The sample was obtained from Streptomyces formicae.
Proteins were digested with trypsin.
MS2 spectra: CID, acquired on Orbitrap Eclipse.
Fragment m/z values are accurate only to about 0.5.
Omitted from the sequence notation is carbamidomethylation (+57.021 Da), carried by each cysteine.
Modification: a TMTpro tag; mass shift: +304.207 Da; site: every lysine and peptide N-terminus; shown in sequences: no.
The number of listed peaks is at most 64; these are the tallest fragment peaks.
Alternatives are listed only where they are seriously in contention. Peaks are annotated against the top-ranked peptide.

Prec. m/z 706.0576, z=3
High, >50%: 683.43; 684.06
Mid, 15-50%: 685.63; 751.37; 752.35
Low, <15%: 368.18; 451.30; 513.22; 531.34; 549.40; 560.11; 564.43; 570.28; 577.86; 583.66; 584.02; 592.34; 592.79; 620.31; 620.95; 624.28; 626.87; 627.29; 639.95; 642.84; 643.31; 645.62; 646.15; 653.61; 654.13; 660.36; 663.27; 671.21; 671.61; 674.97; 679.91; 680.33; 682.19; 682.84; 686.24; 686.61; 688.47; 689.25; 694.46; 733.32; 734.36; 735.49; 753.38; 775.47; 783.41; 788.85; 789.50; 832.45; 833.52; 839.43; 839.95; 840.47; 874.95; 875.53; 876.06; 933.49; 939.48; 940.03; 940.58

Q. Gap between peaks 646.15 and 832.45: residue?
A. The observed gap, 186.30, agrees with the residue mass of tryptophan (W), 186.08.

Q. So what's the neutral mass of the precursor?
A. Applying (m/z − 1.00728) × 3 yields 2115.151 Da.

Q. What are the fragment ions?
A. 751.37 = y(7), 646.15 = b(3) +LID, 832.45 = b(4) +W, 933.49 = b(5) +T, 683.43 = b(6)^2 +K, 752.35 = y(7) isotope

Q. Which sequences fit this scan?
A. LIDWTKPNTAEGY
Confidence: very strong
Other possibilities: none in contention

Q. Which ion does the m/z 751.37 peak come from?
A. Ion: y(7). m/z: 751.37. Corresponds to the last 7 residues (PNTAEGY), charge 1+.

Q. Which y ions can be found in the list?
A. y7.